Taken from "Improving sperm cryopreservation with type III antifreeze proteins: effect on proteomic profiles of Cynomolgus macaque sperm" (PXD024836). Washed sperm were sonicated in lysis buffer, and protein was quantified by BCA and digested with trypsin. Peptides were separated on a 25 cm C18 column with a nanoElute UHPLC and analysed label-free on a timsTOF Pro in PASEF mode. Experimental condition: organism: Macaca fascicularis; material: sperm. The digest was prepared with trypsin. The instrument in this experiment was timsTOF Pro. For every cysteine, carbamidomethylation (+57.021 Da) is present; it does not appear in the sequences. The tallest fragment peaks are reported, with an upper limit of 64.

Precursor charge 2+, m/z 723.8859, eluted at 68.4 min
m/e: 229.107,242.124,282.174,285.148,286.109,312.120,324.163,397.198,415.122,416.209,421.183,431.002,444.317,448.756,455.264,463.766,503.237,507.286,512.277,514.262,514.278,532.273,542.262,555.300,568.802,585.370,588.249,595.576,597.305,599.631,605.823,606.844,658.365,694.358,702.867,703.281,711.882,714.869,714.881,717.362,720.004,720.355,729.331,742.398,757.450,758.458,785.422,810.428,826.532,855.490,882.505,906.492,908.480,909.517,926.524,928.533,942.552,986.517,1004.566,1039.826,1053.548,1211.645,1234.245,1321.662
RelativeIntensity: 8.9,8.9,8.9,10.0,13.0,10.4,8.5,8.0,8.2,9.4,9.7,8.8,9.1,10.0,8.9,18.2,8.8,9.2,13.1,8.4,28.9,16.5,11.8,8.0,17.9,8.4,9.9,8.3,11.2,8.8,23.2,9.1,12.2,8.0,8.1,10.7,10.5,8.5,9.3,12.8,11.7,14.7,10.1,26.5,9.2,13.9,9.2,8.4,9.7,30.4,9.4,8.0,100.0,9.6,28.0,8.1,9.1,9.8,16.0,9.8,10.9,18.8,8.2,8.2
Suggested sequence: TPFVSPLLASQSLS [low]
Marked peaks:
mz,ion
416.209,y4-H2O
503.237,y5-H2O
514.262,b5-H2O
532.273,b5
714.881,prec-H2O²⁺
855.490,b8
926.524,b9
1211.645,b12-NH3